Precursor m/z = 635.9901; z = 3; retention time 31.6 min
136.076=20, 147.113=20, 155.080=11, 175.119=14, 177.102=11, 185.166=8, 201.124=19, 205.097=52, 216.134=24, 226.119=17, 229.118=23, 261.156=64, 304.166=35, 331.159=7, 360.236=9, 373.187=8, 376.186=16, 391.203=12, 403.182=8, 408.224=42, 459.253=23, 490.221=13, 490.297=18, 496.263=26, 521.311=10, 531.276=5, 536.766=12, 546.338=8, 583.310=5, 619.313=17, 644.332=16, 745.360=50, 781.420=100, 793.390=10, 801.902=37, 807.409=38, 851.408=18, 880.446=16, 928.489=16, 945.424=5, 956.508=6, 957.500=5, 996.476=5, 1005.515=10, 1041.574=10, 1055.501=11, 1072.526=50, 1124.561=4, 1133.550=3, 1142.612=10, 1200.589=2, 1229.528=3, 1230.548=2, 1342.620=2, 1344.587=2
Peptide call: FGVLSDSKPEEVKNDNK
Probability: 99%
Other candidates: nothing close
Formula: C82H132N22O30
Calculated monoisotopic mass: 1904.9480 Da
Error: +0.3 ppm
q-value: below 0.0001
Protein: Nuclear pore complex protein Nup153 (Nup153, E9Q3G8)
Protein positions: 950-966
Protein's organism: Mus musculus
Measured neutral mass: 1904.948 Da
Fragment assignments: 261.156 [y2] | 205.097 [b2] | 745.360 [y13^2] | 1072.526 [y9] | 801.902 [y14^2] | 304.166 [b3] | 216.134 [int. SK] | 229.118 [int. EV] | 147.113 [y1] | 201.124 [int. LS] | 619.313 [b6] | 644.332 [y11^2] | 376.186 [y3] | 490.221 [y4] | 536.766 [y9^2] | 177.102 [a2] | 1055.501 [y9-NH3] | 793.390 [y14-NH3^2] | 403.182 [int. LSDS] | 331.159 [int. DSK] | 583.310 [int. PEEVK]

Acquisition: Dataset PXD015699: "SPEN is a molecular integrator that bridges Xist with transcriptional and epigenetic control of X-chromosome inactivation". Organism: Mus musculus. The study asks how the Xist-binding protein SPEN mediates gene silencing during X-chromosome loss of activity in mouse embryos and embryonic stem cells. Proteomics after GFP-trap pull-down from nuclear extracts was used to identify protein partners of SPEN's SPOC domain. Protease for the digest: trypsin. The instrument in this experiment was Q Exactive HF-X; ions were fragmented by HCD.